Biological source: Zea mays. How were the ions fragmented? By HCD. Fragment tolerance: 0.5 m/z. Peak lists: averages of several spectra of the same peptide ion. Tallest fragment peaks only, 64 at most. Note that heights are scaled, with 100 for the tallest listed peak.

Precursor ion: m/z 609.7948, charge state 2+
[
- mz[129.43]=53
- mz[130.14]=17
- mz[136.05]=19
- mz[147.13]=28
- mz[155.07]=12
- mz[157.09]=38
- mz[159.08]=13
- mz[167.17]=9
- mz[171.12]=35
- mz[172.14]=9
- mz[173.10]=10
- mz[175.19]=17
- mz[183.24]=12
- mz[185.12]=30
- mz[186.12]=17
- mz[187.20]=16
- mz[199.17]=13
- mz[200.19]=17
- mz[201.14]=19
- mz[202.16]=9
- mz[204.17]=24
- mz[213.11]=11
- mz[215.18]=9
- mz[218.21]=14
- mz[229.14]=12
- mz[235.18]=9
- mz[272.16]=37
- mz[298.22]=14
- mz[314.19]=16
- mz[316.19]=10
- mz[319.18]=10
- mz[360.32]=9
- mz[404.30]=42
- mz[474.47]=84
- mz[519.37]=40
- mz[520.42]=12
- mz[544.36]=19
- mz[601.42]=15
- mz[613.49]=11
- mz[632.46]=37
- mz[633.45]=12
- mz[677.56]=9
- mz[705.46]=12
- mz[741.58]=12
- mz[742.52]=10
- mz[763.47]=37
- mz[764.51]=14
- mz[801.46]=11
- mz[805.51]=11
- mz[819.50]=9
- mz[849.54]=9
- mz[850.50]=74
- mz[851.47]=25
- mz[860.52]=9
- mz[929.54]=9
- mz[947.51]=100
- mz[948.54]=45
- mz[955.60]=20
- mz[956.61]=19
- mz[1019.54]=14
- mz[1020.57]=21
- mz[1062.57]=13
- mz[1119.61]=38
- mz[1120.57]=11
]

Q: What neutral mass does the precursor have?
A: It comes to 1217.575 Da, via (m/z − 1.00728) × 2.

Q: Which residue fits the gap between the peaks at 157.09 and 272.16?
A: For a gap of 115.07, the match is aspartate (D), with residue mass 115.03.

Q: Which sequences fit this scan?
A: VGDPSMIDWAK (99%)

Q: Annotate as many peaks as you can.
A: y1-NH3 = 130.14; y1 = 147.13; b2 = 157.09; Imm-W = 159.08; y2-H2O = 200.19; y2 = 218.21; b3 = 272.16; y3 = 404.30; y8++ = 474.47; y4 = 519.37; y4 isotope = 520.42; y5 = 632.46; y5 isotope = 633.45; y6 = 763.47; y6 isotope = 764.51; y7 = 850.50; y7 isotope = 851.47; y8-H2O = 929.54; y8 = 947.51; y8 isotope = 948.54; y9 = 1062.57; y10 = 1119.61; y10 isotope = 1120.57